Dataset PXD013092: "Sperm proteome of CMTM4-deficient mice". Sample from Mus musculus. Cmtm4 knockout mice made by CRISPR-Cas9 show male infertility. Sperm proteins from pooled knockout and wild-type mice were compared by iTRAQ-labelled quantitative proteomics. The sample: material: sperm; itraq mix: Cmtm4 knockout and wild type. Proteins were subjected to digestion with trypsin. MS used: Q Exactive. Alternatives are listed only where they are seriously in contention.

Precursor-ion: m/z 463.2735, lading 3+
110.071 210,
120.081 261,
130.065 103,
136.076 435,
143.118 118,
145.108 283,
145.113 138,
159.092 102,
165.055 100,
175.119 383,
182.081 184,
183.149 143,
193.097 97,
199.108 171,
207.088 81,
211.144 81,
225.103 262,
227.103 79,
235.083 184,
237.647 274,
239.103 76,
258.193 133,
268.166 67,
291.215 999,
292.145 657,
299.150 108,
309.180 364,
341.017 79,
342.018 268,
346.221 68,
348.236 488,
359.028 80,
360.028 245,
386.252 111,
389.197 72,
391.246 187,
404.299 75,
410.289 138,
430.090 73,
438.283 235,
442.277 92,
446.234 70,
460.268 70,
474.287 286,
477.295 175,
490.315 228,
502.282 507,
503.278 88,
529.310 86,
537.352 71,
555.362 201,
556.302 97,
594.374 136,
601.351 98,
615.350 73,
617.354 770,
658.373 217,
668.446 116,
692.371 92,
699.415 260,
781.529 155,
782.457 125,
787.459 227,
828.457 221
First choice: (+144.10)-M(+15.99)PLVGLGT(-18.01)WK(+144.10)
Estimated confidence: toss-up
Next best: (+144.10)-M(+15.99)PIVGLGT(-18.01)WK(+144.10) (toss-up)
These differ only by I and L, which have the same mass.
Precursor neutral mass: 1386.799 Da
What each peak is, assuming the first: {"145.108": "tag ion", "159.092": "imm W", "291.215": "y(1)+", "292.145": "b(1)+", "309.180": "y(4)++", "389.197": "b(2)+", "438.283": "b(3)-CH4SO+", "460.268": "y(2)-NH3+", "474.287": "a(3)+", "477.295": "y(2)+", "502.282": "b(3)+", "537.352": "b(4)-CH4SO+", "594.374": "b(5)-CH4SO+", "601.351": "b(4)+", "617.354": "y(4)+", "658.373": "b(5)+", "787.459": "y(6)+"}